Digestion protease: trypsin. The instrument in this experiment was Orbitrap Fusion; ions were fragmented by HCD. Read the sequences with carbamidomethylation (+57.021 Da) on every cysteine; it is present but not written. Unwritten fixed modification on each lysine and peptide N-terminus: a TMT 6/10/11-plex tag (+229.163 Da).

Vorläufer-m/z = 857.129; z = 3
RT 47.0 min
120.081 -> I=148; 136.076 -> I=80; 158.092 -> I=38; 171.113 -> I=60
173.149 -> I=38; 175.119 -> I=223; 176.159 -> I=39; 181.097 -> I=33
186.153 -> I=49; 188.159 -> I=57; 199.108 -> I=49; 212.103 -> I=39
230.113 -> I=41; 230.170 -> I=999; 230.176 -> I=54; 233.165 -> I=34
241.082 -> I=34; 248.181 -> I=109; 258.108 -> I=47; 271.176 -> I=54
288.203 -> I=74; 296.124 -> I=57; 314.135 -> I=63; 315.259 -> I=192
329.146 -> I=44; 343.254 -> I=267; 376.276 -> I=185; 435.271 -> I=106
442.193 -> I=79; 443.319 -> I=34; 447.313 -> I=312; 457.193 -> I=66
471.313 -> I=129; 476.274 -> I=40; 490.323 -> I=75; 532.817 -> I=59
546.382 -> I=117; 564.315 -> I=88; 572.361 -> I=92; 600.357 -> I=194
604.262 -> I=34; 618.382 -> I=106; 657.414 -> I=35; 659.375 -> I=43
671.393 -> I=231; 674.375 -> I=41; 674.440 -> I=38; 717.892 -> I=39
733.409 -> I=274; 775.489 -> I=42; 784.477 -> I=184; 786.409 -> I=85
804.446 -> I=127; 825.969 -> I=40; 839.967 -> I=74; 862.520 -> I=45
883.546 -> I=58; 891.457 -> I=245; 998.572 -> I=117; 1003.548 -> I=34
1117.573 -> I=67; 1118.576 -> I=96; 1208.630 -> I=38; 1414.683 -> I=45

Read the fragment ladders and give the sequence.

The precursor appears at m/z 857.129 with charge 3+; its neutral mass is 2568.365 Da.

y-ion ladder, read starting at the C-terminus, from H2O plus a proton (19.018):
y1 175.119: +156.101 = R
y2 288.203: +113.084 = L/I
y3 435.271: +147.068 = F
y4 564.315: +129.044 = E
y 891.457: +327.142 = a gap of unknown composition
Mass difference, last y ion to MH+: 1677.92 = a gap of unknown composition

b ladder as read from the N-terminus, with a proton (1.007) as the base:
b1 343.254: +342.247 = L/I with the terminal +229.16
b2 471.313: +128.059 = Q
b3 600.357: +129.044 = E
b4 671.393: +71.036 = A
b5 784.477: +113.084 = L/I
b6 883.546: +99.069 = V
b7 998.572: +115.026 = D

From b 998.572, y 891.457 and the neutral mass: 680.35 = a gap of unknown composition

Sequence with mass gaps: LQEALVD(680.35 Da)(327.142 Da)EFLR. Each L may be isoleucine.

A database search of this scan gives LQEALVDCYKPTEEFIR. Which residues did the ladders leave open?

C[Carbamidomethyl]YK[TMT6plex] weighs 680.352, for the gap of 680.35.
PTE weighs 327.143, for the gap of 327.142.
Its calculated mass is 2568.366 Da, and the precursor gives 2568.365.

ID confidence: near certain
Marked peaks:
cleaved tag 230.17
b1 343.25
y7 891.46
b4 671.39
y1 175.12
b3 600.36
a1 315.26
b5 784.48
imm. F 120.08
b2 471.31
b7 998.57
y3 435.27
YKP internal 618.38
a3 572.36
y4 564.32
y10++ 786.41
imm. Y 136.08
y2 288.20
b10++ 839.97
PTEE internal 457.19
PT-CO internal 171.11
b6 883.55
y2-NH3 271.18
PT internal 199.11
QE internal 258.11
QEA internal 329.15
QE-CO internal 230.11
y1-NH3 158.09
PTEEF internal 604.26
a2 443.32
PT-H2O internal 181.10